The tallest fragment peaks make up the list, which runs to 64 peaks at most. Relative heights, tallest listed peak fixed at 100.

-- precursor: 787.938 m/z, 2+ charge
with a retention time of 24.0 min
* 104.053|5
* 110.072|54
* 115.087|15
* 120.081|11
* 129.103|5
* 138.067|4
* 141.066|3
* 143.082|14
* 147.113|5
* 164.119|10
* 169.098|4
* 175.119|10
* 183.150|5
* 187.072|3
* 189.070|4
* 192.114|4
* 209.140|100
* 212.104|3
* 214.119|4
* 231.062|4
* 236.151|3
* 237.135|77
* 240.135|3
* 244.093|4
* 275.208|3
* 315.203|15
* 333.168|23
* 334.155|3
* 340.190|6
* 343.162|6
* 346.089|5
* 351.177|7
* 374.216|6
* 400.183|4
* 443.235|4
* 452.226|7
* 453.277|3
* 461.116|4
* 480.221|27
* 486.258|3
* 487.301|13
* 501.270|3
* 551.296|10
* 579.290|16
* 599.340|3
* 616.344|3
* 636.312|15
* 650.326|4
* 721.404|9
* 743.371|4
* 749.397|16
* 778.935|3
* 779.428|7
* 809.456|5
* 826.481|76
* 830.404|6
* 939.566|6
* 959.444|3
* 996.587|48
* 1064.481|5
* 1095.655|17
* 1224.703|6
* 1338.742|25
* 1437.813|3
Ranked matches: {"HVNEVGIPIEIAQR": 0.99}
Theoretical neutral mass: 1573.8576 Da
Intensity explained: 78%
Backbone bonds with an ion: 11 of 13
Measured neutral mass: 1573.861 Da
Interpreted peaks: 110.072 = Imm-H, 175.119 = y1, 209.140 = a2, 214.119 = int(VN), 237.135 = b2, 244.093 = int(NE), 333.168 = b3-H2O, 334.155 = b3-NH3, 340.190 = int(PIE), 343.162 = int(VNE), 351.177 = b3, 374.216 = y3, 400.183 = int(NEVG), 452.226 = a4, 480.221 = b4, 487.301 = y4, 551.296 = a5, 579.290 = b5, 616.344 = y5, 636.312 = b6, 721.404 = a7, 749.397 = b7, 778.935 = precursor-H2O 2+, 779.428 = precursor-NH3 2+, 809.456 = y7-NH3, 826.481 = y7, 939.566 = y8, 996.587 = y9, 1095.655 = y10, 1224.703 = y11, 1338.742 = y12, 1437.813 = y13

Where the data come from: The material is from Arabidopsis thaliana. Enzyme: trypsin. Precursors were fragmented using HCD; instrument: Q Exactive.